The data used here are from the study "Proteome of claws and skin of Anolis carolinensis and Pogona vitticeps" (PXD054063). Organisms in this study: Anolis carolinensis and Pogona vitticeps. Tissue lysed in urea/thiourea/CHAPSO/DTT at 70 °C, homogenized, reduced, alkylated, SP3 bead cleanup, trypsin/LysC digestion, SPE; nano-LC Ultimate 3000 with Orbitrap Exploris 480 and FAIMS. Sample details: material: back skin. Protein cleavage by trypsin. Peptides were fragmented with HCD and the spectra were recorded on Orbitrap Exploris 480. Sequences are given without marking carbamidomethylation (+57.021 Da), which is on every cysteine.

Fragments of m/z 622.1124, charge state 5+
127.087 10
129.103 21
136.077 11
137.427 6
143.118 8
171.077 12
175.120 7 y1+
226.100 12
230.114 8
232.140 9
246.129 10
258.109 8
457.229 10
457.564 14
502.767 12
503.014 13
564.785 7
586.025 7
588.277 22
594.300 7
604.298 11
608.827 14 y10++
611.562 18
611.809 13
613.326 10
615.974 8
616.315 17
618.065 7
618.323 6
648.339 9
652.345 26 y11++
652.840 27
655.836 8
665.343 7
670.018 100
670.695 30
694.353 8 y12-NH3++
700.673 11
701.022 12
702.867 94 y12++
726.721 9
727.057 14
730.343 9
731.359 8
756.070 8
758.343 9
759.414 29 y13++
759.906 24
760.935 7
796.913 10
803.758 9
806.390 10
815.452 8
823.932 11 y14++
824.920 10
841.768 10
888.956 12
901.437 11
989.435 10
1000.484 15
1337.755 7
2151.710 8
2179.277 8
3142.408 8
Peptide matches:
* MEEVRQQVTSSGQEITSSNQQVSELRR, probability 90%
Elemental formula: C124H212N42O49S
Calculated mass: 3105.5109 Da
Precursor error: +4.7 ppm
Matched intensity: 21%
Cleavages seen: 6 of 26
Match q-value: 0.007
Protein match: Keratin, type I cytoskeletal 15-like (LOC110074853, A0ABM5GRS4)
Protein's organism: Pogona vitticeps